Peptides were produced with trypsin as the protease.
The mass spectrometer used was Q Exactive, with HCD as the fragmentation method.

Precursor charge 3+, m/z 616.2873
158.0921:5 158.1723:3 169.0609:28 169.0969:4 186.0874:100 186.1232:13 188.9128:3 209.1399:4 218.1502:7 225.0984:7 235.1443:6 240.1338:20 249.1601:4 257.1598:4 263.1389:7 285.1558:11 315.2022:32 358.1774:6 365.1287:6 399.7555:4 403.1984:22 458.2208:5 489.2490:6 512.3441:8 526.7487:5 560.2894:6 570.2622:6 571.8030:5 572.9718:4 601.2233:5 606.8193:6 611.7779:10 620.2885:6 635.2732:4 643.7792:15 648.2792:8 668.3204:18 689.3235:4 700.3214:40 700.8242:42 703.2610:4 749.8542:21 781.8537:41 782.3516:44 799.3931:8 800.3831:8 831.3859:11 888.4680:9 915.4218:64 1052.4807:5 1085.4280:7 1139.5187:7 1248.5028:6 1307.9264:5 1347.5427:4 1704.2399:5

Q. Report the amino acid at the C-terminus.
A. It is lysine (K).

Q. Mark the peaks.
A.
| m/z | ion |
|---|---|
| 218.1502 | y2 |
| 315.2022 | y3 |
| 489.2490 | y4 |
| 560.2894 | y5 |
| 689.3235 | y6 |
| 915.4218 | y8 |
| 458.2208 | y8 2+ |
| 1052.4807 | y9 |
| 526.7487 | y9 2+ |
| 1139.5187 | y10 |
| 570.2622 | y10 2+ |
| 643.7792 | y11 2+ |
| 700.3214 | y12 2+ |
| 781.8537 | y13 2+ |
| 831.3859 | y14 2+ |
| 186.0874 | b2 |
| 285.1558 | b3 |
| 611.7779 | y11-CH4SO 2+ |
| 668.3204 | y12-CH4SO 2+ |
| 749.8542 | y13-CH4SO 2+ |
| 799.3931 | y14-CH4SO 2+ |
| 169.0609 | b2-NH3 |
| 158.0921 | a2 |
| 257.1598 | a3 |
| 169.0969 | internal PA |
| 225.0984 | internal SH |
| 235.1443 | internal VY-CO |
| 263.1389 | internal VY |
| 700.8242 | y12 2+ M+1 |
| 782.3516 | y13 2+ M+1 |

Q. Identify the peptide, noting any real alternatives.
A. {"ANVYLM(ox)SHPEEAC(pam)PAK": "90%"}

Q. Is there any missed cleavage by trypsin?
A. No missed sites.

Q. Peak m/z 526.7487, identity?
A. You are looking at y9 2+ at m/z 526.7487, which corresponds to the last 9 residues (HPEEACPAK), charge 2+.

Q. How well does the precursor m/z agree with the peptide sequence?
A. The expected m/z is 616.2869, making the error +0.6 ppm.